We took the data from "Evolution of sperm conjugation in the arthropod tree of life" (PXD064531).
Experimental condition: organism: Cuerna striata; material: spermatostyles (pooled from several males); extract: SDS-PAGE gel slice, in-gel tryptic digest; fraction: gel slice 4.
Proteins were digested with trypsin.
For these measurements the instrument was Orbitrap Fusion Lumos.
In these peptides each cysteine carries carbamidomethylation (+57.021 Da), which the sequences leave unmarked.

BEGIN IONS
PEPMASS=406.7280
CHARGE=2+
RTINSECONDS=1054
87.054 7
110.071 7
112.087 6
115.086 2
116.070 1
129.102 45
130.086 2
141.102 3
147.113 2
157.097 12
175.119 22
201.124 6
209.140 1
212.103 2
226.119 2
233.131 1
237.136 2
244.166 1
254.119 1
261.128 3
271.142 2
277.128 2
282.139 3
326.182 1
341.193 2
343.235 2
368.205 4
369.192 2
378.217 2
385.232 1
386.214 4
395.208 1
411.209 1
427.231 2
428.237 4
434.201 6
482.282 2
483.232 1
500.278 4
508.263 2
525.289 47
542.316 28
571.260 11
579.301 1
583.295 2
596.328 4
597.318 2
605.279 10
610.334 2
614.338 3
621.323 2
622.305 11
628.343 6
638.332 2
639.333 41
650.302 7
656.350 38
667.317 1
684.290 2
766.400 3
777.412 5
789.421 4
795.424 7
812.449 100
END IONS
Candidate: GVNPNRR
How sure: 0.80
Neutral mass: 811.441 Da
Fragment annotation:
| m/z | ion |
|---|---|
| 87.054 | Imm-N |
| 112.087 | Imm-R-NH3 |
| 129.102 | a2+ |
| 157.097 | b2+ |
| 175.119 | y1+ |
| 212.103 | int NP |
| 271.142 | b3+ |
| 368.205 | int PNR |
| 378.217 | y6++ |
| 428.237 | y3-NH3+ |
| 525.289 | y4-NH3+ |
| 542.316 | y4+ |
| 638.332 | b6+ |
| 639.333 | y5-NH3+ |
| 812.449 | precursor+ |